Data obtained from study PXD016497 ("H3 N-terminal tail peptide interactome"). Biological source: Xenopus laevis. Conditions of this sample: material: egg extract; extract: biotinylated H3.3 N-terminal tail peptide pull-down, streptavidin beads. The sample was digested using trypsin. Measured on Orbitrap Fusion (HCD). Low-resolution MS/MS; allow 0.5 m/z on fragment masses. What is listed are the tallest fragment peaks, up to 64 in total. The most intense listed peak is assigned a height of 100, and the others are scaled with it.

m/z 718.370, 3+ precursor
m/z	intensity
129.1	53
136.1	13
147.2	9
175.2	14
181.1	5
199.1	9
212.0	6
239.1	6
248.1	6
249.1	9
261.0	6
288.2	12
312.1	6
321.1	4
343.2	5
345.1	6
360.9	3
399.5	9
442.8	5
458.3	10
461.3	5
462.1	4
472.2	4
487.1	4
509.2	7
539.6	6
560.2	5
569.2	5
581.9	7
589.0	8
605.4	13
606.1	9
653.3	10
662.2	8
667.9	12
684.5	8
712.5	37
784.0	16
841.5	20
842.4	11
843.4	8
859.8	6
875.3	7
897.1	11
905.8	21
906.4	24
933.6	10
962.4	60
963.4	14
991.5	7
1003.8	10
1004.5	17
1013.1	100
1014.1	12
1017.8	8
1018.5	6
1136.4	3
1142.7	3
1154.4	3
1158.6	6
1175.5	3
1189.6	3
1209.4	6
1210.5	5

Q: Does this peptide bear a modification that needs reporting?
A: No reportable modification.

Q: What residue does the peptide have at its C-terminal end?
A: The residue is arginine (R).

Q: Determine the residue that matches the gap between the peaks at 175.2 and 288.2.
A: The match is leucine or isoleucine (L/I): gap 113.0, residue mass 113.1.

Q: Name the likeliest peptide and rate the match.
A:
  KTLEDEARTHEGQIQEIR | 99%

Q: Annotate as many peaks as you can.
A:
175.2 → y1
288.2 → y2
606.1 → y10(2+)
784.0 → y13(2+)
841.5 → y14(2+)
906.4 → y15(2+)
962.4 → y16(2+)
1013.1 → y17(2+)
343.2 → b3
684.5 → b12(2+)
933.6 → b16(2+)
897.1 → y15-H2O(2+)
569.2 → b5-H2O
1004.5 → y17-NH3(2+) or y17-H2O(2+)
712.5 → prec-H2O(3+)

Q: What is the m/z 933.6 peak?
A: For m/z 933.6, the assignment is b16(2+): the first 16 residues (KTLEDEARTHEGQIQE), charge 2+.

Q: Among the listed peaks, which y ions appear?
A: y1, y2, y10, y13, y14, y15, y16 and y17.